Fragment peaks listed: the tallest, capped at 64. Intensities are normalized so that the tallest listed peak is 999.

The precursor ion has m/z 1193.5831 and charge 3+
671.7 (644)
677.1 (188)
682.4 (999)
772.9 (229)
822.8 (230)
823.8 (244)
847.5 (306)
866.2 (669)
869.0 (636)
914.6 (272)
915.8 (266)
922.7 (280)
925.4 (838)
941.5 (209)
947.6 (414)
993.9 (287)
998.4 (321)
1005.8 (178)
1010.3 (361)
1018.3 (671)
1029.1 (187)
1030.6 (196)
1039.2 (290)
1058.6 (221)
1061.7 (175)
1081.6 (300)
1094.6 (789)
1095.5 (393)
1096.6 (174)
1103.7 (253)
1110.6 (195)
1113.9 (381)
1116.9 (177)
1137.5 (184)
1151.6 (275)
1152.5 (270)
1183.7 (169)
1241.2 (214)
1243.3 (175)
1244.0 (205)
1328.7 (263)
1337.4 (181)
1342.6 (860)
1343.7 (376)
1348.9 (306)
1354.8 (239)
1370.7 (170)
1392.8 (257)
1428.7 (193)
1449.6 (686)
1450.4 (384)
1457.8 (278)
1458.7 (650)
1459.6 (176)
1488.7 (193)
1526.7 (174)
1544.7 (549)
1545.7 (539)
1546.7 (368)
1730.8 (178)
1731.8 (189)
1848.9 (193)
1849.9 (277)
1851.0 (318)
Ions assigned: 914.6 (y5), 1342.6 (y9), 1544.7 (y11), 772.9 (y11^2), 1730.8 (y12), 866.2 (y12^2), 922.7 (y13^2), 1116.9 (y16^2), 1243.3 (y19^2), 1449.6 (y23^2), 682.4 (b3), 947.6 (b6), 1094.6 (b7), 1151.6 (b8), 1848.9 (b14), 925.4 (b14^2), 1018.3 (b15^2), 1061.7 (b16^2), 1526.7 (y11-H2O), 1095.5 (b7 iso1), 1343.7 (y9 iso1), 1545.7 (y11 iso1), 1731.8 (y12 iso1)
Assignment: (tmtpro)-FTEPPAFGPVC(cam)DLLWSDPSEDYGNEK(tmtpro)
Assignment confidence: highly likely, 90%
Alternative assignments: none in contention
Modified residues: a TMTpro tag on the N-terminus, carbamidomethylation on C11 and a TMTpro tag on K26; Formula: C150[13C]14H238N32[15N]4O51S; Theoretical neutral mass: 3577.7208 Da; Precursor mass error: +1.8 ppm; Share of listed intensity explained: 47%; Cleavages seen: 11 of 25; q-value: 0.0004; Protein match: Serine/threonine-protein phosphatase 2B catalytic subunit gamma isoform (PPP3CC, P48454); Location: 214-239; Observed mass: 3577.727 Da; Residues the ladder does not order: F1-E3, P4-A6, P9-V10, C11-L13, P18-D21, Y22-K26

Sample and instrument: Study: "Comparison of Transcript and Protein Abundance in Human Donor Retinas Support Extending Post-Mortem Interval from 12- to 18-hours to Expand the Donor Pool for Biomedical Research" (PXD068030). Taxon: Homo sapiens. Sample conditions: material: retina (macular punch inferior to fovea); mixed in multiplex: post-mortem interval 12 h and 18 h, 7 donors; fraction: high pH fraction 28% acetonitrile. For digestion, trypsin was used. Mass spectrometer: Orbitrap Eclipse. Fragmentation method: CID. Expect fragment mass errors of up to 0.5 m/z.